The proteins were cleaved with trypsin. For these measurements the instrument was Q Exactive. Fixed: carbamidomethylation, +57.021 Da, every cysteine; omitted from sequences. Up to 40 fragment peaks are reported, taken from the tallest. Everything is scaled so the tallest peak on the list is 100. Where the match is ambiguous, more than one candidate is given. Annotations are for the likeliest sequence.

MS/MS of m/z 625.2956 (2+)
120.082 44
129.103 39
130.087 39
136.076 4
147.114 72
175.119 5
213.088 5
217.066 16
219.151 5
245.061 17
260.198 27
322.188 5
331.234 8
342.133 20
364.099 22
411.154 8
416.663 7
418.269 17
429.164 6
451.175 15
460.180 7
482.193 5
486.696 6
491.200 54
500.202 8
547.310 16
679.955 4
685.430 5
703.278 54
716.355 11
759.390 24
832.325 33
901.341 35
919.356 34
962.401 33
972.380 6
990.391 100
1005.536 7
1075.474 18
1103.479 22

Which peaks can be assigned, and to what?
120.08	immonium F
129.10	y1-H2O
130.09	y1-NH3
147.11	y1
213.09	internal-PD
217.07	a2
245.06	b2
260.20	y2
331.23	y3
342.13	internal-PDE
418.27	y4
429.16	internal-PDES
491.20	b4
500.20	internal-PDESA
547.31	y5
703.28	b6
759.39	y7
832.33	b7
901.34	b8-H2O
919.36	b8
962.40	a9
972.38	b9-H2O
990.39	b9
1005.54	y9
1103.48	b10

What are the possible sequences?
  M[Oxidation]D[Dehydrated]FVPDESAIK 0.90

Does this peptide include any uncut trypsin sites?
No site was missed.

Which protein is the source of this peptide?
Small ribosomal subunit protein eS17z (RPS17A, P49205), residues 82 to 92 (not unique: other genes encoding it, 3).